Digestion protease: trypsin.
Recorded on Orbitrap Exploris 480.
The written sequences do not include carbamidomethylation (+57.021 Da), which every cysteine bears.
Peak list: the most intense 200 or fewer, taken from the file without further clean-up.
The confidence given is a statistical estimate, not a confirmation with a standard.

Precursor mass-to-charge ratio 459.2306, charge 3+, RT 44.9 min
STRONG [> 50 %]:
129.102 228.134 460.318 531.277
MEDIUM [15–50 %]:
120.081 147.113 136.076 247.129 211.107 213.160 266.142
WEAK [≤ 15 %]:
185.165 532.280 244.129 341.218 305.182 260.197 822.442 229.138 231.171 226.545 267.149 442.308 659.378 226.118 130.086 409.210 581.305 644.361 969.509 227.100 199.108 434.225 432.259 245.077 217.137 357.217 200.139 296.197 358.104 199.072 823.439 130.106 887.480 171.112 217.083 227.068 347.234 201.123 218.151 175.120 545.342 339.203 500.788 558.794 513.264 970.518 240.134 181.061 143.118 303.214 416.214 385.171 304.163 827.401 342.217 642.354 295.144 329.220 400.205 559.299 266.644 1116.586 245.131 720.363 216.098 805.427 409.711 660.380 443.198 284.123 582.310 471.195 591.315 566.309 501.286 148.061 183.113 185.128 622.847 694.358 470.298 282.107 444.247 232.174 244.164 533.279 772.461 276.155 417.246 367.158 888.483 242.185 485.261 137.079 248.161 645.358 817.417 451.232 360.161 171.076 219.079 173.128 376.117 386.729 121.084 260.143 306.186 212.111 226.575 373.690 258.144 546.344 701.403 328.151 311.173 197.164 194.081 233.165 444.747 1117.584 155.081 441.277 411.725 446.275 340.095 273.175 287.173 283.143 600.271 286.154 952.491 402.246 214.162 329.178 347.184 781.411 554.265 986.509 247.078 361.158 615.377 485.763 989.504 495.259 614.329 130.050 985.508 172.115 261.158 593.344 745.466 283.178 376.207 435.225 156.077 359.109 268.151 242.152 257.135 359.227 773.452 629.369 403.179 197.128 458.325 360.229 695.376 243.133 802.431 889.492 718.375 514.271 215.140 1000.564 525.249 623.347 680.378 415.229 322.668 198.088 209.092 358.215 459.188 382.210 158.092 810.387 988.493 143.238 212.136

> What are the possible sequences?
EDMLDKIPEGTK (high)

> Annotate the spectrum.
y1 = 147.11, y2 = 248.16, y3 = 305.18, y4 = 434.23, y5 = 531.28, y5++ = 266.14, y6 = 644.36, y7 = 772.46, y7++ = 386.73, y8 = 887.48, y8++ = 444.25, y9 = 1000.56, y9++ = 500.79, y10++ = 566.31, b2 = 245.08, b3 = 376.12, y1-H2O = 129.10, y1-NH3 = 130.09, y3-H2O = 287.17, y4-H2O = 416.21, y5-H2O = 513.26, y5-H2O++ = 257.14, b2-H2O = 227.07, b3-H2O = 358.10, b4-H2O = 471.20, b7-H2O = 827.40, a2 = 217.08, int PEG = 284.12, int DML = 360.16, int PEGT = 385.17, int LDKI = 470.30, y1-H2O 13C = 130.11, y5++ 13C = 266.64, y3 13C = 306.19, b3-H2O 13C = 359.11, y4 13C = 435.23, y8++ 13C = 444.75, y9++ 13C = 501.29, y5-H2O 13C = 514.27, y5 13C = 532.28, y5 13C2 = 533.28, y6 13C = 645.36, y8 13C = 888.48, y8 13C2 = 889.49
Probably mixed in: MKFFYNLERK (3+, m/z 459.24): b2 = 260.14, y2 = 303.21, y3 = 432.26, y4 = 545.34, y6 = 822.44, y7 = 969.51, y8 = 1116.59